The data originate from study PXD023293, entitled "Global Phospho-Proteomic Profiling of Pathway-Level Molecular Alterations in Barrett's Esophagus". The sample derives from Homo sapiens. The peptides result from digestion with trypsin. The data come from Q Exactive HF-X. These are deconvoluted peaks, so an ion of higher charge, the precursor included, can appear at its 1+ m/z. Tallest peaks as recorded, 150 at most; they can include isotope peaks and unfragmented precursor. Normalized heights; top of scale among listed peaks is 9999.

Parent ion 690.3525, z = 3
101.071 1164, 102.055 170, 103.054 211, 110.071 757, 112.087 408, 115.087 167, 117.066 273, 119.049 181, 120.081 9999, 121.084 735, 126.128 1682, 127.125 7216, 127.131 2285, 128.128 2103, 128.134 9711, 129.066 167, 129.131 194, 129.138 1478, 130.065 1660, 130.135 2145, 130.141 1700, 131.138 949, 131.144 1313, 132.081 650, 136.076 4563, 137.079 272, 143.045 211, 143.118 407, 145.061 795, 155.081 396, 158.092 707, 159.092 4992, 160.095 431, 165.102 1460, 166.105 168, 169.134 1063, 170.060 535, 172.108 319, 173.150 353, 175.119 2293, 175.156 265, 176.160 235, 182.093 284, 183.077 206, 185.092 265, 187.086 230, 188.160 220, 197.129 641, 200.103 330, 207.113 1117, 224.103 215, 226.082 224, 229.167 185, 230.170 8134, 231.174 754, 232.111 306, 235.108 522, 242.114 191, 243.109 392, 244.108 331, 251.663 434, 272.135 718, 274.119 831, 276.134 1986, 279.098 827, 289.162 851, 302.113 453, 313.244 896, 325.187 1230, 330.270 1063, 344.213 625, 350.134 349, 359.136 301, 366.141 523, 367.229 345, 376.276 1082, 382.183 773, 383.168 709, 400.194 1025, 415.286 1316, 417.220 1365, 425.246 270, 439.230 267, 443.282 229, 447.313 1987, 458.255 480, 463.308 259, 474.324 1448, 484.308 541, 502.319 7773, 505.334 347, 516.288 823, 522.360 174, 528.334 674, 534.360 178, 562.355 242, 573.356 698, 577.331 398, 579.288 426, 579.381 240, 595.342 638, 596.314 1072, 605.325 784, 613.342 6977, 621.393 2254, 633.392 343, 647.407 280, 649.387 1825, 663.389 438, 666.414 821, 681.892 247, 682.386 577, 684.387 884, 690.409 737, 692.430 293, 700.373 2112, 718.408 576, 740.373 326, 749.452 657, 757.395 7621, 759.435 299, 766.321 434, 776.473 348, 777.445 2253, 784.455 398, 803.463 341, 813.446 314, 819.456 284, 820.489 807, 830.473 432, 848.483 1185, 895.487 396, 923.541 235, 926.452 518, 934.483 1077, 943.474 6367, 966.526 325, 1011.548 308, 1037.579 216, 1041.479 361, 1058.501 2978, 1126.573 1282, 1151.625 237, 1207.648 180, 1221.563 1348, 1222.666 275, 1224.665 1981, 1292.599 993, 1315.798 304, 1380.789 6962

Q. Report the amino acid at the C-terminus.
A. R, that is, arginine.

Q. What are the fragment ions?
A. 175.119 y1; 289.162 y2; 417.220 y3; 516.288 y4; 613.342 y5; 700.373 y6; 757.395 y7; 943.474 y8; 1058.501 y9; 1221.563 y10; 1292.599 y11; 145.061 b2; 502.319 b3; 251.663 b3++; 649.387 b4; 777.445 b5; 848.483 b6; 1011.548 b7; 1126.573 b8; 158.092 y1-NH3; 272.135 y2-NH3; 400.194 y3-NH3; 596.314 y5-NH3; 740.373 y7-NH3; 926.452 y8-NH3; 1041.479 y9-NH3; 484.308 b3-H2O; 759.435 b5-H2O; 830.473 b6-H2O; 117.066 a2; 474.324 a3; 621.393 a4; 749.452 a5; 820.489 a6; 169.134 int(PV-CO); 172.108 int(QA-CO); 185.092 int(SP); 197.129 int(PV); 200.103 int(QA); 207.113 int(AY-CO); 224.103 int(GSP-H2O); 235.108 int(AY); 242.114 int(GSP); 243.109 int(QN); 244.108 int(WG); 274.119 int(DW-CO); 276.134 int(FQ); 279.098 int(YD); 302.113 int(DW); 325.187 int(PVQ); 350.134 int(AYD); 359.136 int(DWG); 415.286 int(GK(+229.16)); 439.230 int(PVQN); 505.334 int(K(+229.16)F); 562.355 int(GK(+229.16)F); 633.392 int(K(+229.16)FQ); 690.409 int(GK(+229.16)FQ); 101.071 immonium Q; 112.087 immonium R-NH3; 120.081 immonium F; 136.076 immonium Y; 159.092 immonium W; 230.170 intact tag; 126.128 tag reporter; 127.125 tag reporter; 127.131 tag reporter; 128.128 tag reporter; 128.134 tag reporter; 129.131 tag reporter; 129.138 tag reporter; 130.135 tag reporter; 130.141 tag reporter; 131.138 tag reporter; 131.144 tag reporter; 121.084 immonium F iso1; 137.079 immonium Y iso1; 160.095 immonium W iso1; 231.174 intact tag iso1

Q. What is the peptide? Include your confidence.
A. SGK(+229.16)FQAYDWGSPVQNR, 0.99

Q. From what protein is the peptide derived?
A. Gastric triacylglycerol lipase (LIPF, P07098), residues 300 to 315.

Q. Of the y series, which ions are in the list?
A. y1, y2, y3, y4, y5, y6, y7, y8, y9, y10 and y11.